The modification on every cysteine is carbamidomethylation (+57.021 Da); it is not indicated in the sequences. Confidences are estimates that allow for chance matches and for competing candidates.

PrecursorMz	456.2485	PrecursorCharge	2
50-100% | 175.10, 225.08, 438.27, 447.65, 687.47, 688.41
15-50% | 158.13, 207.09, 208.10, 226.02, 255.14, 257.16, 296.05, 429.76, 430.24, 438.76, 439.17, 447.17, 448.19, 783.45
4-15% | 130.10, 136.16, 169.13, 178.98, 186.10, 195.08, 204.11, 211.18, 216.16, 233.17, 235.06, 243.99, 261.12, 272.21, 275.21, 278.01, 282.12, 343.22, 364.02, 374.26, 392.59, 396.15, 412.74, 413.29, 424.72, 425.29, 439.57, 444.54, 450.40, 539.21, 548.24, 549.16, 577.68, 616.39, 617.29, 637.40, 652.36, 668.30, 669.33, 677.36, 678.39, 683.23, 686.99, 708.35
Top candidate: SHAEIVAGK (confidence 0.99)
PTMs: none
Chemical formula: C39H66N12O13
Precursor error: -5.2 ppm
Intensity explained: 37%
Backbone bonds with an ion: 7 of 8
Order not fixed by the main ion series: G8-K9
What each peak is:
- y1-NH3, 130.10
- y2-H2O, 186.10
- y2, 204.11
- b2-H2O, 207.09
- b2, 225.08
- y3-H2O, 257.16
- y3, 275.21
- b3, 296.05
- y4, 374.26
- y8^2, 412.74
- b4, 425.29
- precursor-H2O^2, 447.65
- y6, 616.39
- y6 isotope, 617.29
- b6, 637.40
- y7, 687.47
- b7, 708.35

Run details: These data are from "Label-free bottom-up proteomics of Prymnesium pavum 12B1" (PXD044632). The biological source of the sample is Prymnesium parvum. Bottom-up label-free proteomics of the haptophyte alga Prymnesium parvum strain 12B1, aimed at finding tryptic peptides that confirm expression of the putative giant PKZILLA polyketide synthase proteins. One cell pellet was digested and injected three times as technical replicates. The sample: strain: 12B1; material: lyophilized cell pellet; extract: tryptic peptides (urea/SDS lysate). Digestion was done with trypsin. The peptide ions were fragmented by CID; the mass spectrometer was Orbitrap Fusion. Low-resolution MS/MS; allow 0.5 m/z on fragment masses.